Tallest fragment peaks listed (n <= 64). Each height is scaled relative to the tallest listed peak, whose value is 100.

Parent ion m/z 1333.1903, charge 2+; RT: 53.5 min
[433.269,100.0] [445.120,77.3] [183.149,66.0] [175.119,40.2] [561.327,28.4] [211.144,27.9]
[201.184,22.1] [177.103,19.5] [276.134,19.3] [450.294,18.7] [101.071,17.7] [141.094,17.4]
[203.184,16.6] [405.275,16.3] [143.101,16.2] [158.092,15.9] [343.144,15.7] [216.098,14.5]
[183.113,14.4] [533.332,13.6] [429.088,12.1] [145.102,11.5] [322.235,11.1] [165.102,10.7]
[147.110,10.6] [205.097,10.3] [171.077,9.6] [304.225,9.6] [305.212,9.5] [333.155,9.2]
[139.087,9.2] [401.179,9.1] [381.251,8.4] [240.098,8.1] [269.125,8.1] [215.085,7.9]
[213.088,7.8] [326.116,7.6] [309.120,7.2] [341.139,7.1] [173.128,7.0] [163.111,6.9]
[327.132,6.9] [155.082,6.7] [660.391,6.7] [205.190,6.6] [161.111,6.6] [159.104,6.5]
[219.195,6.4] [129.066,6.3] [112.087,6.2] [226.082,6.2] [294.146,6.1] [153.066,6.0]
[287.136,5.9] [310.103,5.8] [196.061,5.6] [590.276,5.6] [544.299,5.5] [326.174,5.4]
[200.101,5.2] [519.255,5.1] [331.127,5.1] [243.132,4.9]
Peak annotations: 175.119 = y1 +R | 519.255 = y4 +TNE | 590.276 = y5 +A | 433.269 = b1 +[+304.2054]-Q | 561.327 = b2 +Q | 660.391 = b3 +V | 158.092 = y1-NH3 | 287.136 = y2-NH3 | 401.179 = y3-NH3 | 544.299 = b2-NH3 | 405.275 = a1 | 533.332 = a2 | 326.174 = int(DPI) | 327.132 = int(NDP) | 331.127 = int(TND) | 333.155 = int(GFQ) | 381.251 = int(PILG) | 101.071 = imm Q | 112.087 = imm R-NH3 | 305.212 = whole tag
Match: [+304.2054]-QQVTSLETNDPILGFQATNER
P(correct): 0.90
PTMs: an iTRAQ 8-plex tag on the N-terminus
Theoretical neutral mass: 2664.3662 Da
Precursor mass error: -0.0 ppm
Matched intensity: 35%
From protein: NudC domain-containing protein 1 (Nudcd1, A0A9K3Y8F7)
Location: 542-562
Order not shown by the fragments: T4-Q16, T18-E20

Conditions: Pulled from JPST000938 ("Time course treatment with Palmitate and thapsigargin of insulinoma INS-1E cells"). The sample was obtained from Rattus rattus. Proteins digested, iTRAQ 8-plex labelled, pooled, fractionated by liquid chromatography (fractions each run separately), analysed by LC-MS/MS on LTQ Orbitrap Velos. Experimental condition: material: INS-1E insulinoma cells; strain: INS-1E. The proteins had been digested by trypsin. Instrument: LTQ Orbitrap Velos; fragmentation: HCD.